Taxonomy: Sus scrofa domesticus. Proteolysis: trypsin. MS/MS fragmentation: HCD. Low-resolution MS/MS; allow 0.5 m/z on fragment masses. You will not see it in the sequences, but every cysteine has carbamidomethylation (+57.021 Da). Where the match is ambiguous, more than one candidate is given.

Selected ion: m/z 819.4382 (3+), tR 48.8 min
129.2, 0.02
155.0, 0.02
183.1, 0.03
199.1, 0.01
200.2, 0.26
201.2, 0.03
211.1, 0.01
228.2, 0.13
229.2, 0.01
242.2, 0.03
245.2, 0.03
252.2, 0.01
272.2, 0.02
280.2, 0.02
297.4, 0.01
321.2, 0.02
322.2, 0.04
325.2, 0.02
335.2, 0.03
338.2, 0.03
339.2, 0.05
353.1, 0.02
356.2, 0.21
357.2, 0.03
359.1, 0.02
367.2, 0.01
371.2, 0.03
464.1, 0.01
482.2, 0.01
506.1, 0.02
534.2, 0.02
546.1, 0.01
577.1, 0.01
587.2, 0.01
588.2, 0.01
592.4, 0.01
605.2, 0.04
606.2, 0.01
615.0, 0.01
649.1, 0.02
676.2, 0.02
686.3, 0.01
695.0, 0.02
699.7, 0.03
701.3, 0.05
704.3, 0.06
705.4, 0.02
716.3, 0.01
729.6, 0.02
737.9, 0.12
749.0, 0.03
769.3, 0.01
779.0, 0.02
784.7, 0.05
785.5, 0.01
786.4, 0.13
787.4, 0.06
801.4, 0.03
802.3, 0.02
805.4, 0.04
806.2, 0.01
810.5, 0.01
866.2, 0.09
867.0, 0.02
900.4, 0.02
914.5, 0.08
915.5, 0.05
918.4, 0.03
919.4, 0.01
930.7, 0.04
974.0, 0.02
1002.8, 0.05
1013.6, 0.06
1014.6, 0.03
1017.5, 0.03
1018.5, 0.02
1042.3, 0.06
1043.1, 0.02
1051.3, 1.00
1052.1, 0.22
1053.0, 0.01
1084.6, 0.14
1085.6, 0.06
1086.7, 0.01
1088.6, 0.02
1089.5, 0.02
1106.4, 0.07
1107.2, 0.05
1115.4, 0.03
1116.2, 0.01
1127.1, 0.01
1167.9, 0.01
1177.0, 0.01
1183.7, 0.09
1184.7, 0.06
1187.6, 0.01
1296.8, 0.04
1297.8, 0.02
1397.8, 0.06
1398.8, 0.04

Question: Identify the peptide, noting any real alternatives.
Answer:
1. NLQPGSEYAVTLVAVKGNQQSPR 0.99

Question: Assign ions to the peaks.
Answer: y20(2+) at 1051.3 | a2 at 200.2 | b3 at 356.2 | y10 at 1084.6 | b2 at 228.2 | y7 at 786.4 | y21-H2O(3+) at 737.9 | y16(2+) at 866.2 | y11 at 1183.7 | y8 at 914.5 | y11 iso1 at 1184.7 | y9 at 1013.6 | y7 iso1 at 787.4 | y10 iso1 at 1085.6 | y13 at 1397.8 | y19(2+) at 1002.8 | y15(2+) at 784.7 | y8 iso1 at 915.5 | b3-NH3 at 339.2 | y17(2+) at 930.7 | y12 at 1296.8 | y13 iso1 at 1398.8 | y13(2+) at 699.7 | y9 iso1 at 1014.6 | y14(2+) at 749.0 | b3-H2O at 338.2 | b3 iso1 at 357.2 | y12 iso1 at 1297.8 | y2 at 272.2 | y18(2+) at 974.0